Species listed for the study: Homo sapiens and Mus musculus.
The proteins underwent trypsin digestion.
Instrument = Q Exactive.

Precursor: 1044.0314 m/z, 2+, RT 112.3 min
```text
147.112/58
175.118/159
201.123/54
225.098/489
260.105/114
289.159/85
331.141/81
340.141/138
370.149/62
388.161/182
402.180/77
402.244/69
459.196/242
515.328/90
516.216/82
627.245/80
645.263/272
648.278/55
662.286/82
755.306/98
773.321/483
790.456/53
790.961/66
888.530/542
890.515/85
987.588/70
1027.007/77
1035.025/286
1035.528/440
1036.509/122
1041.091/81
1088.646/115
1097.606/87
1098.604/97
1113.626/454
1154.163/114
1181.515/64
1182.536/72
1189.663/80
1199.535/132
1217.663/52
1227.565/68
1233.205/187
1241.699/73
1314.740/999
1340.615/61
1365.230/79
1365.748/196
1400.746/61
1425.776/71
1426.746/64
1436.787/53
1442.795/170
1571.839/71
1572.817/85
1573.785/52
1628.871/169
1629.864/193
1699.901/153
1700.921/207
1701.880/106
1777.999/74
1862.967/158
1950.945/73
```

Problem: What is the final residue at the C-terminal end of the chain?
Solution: Arginine, R.

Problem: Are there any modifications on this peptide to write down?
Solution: No, none.

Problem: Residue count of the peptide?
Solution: Residue count: 18.

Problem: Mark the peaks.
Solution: y1 +R (175.12), y2 +N (289.16), y3 +L (402.24), y4 +L (515.33), y7 +PYL (888.53), y8 +V (987.59), y9 +T (1088.65), y11 +PE (1314.74), y12 +Q (1442.80), y13 +E (1571.84), y14 +G (1628.87), y15 +A (1699.90), y16 +Y (1862.97), b2 +HS (225.10), b3 +Y (388.16), b4 +A (459.20), b5 +G (516.22), b6 +E (645.26), b7 +Q (773.32), b11 (1199.54), y12-NH3 (1425.78), b3-H2O (370.15), b6-H2O (627.25), b7-H2O (755.31), b11-H2O (1181.52), p-H2O²⁺ (1035.03), p-NH3²⁺ (1035.53), int(TV) (201.12), y14 iso1 (1629.86)

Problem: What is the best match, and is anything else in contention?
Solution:
#1 HSYAGEQPETVPYLLLNR [secure]